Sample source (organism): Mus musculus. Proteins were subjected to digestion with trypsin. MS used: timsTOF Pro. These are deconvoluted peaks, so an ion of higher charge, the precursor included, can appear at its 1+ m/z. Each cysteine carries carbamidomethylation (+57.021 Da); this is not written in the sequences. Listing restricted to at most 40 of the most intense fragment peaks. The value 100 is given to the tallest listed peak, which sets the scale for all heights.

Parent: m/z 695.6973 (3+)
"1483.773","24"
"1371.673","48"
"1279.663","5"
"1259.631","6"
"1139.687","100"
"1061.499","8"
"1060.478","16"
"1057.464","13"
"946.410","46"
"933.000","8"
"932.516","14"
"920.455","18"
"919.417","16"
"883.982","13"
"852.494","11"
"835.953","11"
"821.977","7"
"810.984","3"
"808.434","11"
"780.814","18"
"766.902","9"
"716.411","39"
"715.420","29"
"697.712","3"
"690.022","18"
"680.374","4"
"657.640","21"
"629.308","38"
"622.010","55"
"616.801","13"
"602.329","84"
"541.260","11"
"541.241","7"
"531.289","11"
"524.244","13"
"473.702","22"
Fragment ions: 531.289 = y4, 602.329 = y5, 715.420 = y6, 1139.687 = y9, 808.434 = y13^2, 541.260 = b6, 946.410 = b9, 473.702 = b9^2, 629.308 = b11^2, 1483.773 = b13, 690.022 = parent-17^3
Sequences that fit: {"GGHFAAFEEPK(hib)LLAQDIR": "uncertain"}
Neutral mass: 2084.070 Da